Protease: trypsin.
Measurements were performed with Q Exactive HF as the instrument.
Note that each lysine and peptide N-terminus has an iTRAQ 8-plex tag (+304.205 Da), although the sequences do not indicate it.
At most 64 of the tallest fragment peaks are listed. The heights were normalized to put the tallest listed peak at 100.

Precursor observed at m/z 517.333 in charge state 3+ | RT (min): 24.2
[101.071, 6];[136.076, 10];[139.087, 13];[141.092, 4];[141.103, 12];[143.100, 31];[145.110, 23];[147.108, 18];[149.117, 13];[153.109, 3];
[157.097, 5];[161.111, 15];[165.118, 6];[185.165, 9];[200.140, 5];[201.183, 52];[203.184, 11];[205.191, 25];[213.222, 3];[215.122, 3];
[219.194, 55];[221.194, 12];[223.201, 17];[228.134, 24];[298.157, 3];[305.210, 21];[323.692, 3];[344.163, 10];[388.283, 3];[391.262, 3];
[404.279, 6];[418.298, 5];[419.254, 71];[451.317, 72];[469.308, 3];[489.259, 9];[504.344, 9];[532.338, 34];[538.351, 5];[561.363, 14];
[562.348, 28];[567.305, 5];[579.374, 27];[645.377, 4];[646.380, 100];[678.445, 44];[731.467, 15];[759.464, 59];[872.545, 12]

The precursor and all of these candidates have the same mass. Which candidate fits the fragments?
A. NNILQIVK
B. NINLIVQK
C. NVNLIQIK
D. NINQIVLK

Choice B (NINLIVQK). Series b and y, matched ions: 4 for A, 8 for B, 2 for C and 4 for D.

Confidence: confident
Matched peaks: 646.380 -> b3 | 451.317 -> y1 | 419.254 -> b1 | 759.464 -> b4 | 678.445 -> y3 | 532.338 -> b2 | 562.348 -> y2-NH3 | 579.374 -> y2 | 228.134 -> internal IN | 305.210 -> tag ion | 731.467 -> a4 | 561.363 -> y2-H2O | 872.545 -> b5 | 504.344 -> a2 | 101.071 -> imm(Q) | 200.140 -> internal IN-CO | 391.262 -> a1